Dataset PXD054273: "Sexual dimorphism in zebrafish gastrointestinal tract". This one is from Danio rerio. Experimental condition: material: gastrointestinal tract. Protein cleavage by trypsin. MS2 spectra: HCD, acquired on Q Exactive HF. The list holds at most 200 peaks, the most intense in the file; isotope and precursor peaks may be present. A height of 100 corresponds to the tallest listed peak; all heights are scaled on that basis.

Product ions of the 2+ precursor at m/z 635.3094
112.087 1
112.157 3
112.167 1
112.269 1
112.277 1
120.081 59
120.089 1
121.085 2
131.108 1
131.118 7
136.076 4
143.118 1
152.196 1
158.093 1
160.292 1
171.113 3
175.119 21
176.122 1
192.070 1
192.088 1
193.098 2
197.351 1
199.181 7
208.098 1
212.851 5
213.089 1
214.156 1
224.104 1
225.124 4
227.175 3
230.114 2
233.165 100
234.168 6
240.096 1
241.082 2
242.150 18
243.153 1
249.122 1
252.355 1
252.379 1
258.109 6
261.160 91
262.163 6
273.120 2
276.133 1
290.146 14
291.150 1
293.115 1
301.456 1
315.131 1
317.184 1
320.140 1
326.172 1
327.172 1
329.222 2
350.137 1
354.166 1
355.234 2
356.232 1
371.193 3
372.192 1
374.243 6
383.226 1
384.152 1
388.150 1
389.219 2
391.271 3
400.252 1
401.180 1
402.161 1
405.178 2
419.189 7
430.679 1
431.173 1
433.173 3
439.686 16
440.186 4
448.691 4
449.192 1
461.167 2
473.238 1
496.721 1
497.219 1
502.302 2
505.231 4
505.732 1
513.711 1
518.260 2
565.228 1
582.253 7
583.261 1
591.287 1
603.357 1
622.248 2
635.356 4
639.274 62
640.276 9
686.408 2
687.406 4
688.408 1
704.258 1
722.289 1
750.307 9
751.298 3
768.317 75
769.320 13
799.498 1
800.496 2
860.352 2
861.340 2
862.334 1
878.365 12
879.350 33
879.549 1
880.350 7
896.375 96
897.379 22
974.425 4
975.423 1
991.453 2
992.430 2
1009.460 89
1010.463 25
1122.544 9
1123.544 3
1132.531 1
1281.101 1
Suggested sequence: FLIQEGYEDR - secure
Modified residues: none
Elemental formula: C57H84N14O19
Error: +0.4 ppm
Intensity explained: 90%
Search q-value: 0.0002
Taxon: Danio rerio
Assigned peaks: 112.087 imm. R-NH3, 120.081 imm. F, 121.085 imm. F+i, 136.076 imm. Y, 158.093 y1-NH3, 175.119 y1, 176.122 y1+i, 199.181 internal-LI-CO, 214.156 internal-IQ-CO, 227.175 internal-LI, 230.114 internal-QE-CO, 233.165 a2, 234.168 a2+i, 240.096 internal-QE-H2O, 242.150 internal-IQ, 243.153 internal-IQ+i, 258.109 internal-QE, 261.160 b2, 262.163 b2+i, 273.120 y2-NH3, 290.146 y2, 291.150 y2+i, 293.115 internal-YE, 315.131 internal-QEG, 320.140 y5(2+), 350.137 internal-EGY, 355.234 internal-LIQ, 356.232 b3-H2O, 371.193 internal-IQE, 374.243 b3, 401.180 y3-H2O, 402.161 y3-NH3, 419.189 y3, 439.686 y7-H2O(2+), 440.186 y7-H2O(2+)+i, 448.691 y7(2+), 449.192 y7(2+)+i, 496.721 y8-NH3(2+), 497.219 y8-NH3(2+)+i, 502.302 b4, 505.231 y8(2+), 505.732 y8(2+)+i, 565.228 y4-NH3, 582.253 y4, 583.261 y4+i, 622.248 y5-NH3, 639.274 y5, 640.276 y5+i, 750.307 y6-H2O, 768.317 y6, 769.320 y6+i, 878.365 y7-H2O, 879.350 y7-NH3, 880.350 y7-NH3+i, 896.375 y7, 897.379 y7+i, 991.453 y8-H2O, 992.430 y8-NH3, 1009.460 y8, 1010.463 y8+i, 1122.544 y9, 1123.544 y9+i